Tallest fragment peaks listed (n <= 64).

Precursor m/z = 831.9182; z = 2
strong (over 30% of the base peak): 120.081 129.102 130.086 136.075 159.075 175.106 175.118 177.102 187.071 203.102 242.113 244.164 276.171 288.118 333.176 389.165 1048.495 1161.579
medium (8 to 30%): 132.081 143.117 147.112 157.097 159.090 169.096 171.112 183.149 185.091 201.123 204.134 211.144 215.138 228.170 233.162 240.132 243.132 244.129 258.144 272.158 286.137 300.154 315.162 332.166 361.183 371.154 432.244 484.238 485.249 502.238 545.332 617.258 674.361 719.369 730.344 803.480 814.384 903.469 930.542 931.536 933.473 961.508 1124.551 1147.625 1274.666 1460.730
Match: TTGEILDC(cam)VELVE(cam)K
Match probability: 75%
Other candidates: -
Marked peaks:
y(1)-H2O	129.102
y(9)	1161.579
y(8)	1048.495
b(4)	389.165
b(2)	203.102
y(1)-NH3	130.086
a(2)	175.106
y(2)	333.176
b(3)-H2O	242.113
internal TGE	288.118
y(1)	147.112
b(2)-H2O	185.091
internal GEI	300.154
y(7)	933.473
y(2)-H2O	315.162
y(10)	1274.666
y(3)	432.244
b(4)-H2O	371.154
y(4)	545.332
b(5)-H2O	484.238
y(12)	1460.730

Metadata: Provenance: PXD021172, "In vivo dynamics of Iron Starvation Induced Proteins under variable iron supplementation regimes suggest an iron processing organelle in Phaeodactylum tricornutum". Material from Phaeodactylum tricornutum was analysed. Sample details: material: cells. Digestion of the proteins employed trypsin. For these measurements the instrument was Q Exactive Plus.